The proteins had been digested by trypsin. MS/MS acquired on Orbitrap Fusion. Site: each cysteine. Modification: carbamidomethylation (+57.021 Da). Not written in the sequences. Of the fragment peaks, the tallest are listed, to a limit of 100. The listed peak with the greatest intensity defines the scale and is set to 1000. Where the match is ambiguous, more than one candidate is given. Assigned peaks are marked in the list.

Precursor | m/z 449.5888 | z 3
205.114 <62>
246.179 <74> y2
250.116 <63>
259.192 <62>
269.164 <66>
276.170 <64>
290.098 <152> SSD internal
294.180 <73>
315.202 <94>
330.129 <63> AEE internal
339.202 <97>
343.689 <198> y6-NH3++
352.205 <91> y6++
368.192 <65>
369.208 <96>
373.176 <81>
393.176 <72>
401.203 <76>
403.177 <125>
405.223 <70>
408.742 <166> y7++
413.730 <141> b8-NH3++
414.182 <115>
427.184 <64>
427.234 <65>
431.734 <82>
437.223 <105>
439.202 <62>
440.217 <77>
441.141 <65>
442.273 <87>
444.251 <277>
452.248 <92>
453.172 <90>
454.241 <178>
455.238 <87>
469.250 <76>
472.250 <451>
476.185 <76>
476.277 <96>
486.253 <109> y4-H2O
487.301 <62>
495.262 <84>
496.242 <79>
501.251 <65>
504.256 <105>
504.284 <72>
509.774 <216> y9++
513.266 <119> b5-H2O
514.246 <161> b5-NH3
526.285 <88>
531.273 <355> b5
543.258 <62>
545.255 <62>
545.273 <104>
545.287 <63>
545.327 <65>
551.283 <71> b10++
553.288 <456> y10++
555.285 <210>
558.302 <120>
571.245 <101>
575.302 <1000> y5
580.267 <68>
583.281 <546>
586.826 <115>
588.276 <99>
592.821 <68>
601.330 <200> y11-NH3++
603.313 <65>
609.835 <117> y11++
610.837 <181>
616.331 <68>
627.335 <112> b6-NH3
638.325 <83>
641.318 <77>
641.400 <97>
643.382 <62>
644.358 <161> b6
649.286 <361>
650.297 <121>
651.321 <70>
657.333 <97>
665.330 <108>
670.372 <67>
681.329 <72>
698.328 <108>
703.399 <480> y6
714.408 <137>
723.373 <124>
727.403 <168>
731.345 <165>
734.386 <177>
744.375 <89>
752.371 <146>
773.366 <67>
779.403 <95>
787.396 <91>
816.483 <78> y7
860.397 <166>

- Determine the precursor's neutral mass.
  1345.745 Da, found by subtracting 1.00728 from the m/z and multiplying the difference by 3.

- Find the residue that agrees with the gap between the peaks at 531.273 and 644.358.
  With a residue mass of 113.084, leucine or isoleucine (L/I) matches the gap of 113.085.

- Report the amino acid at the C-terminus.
  K, that is, lysine.

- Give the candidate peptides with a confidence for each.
  KLSSDLKAEEVK
Probability correct: 99%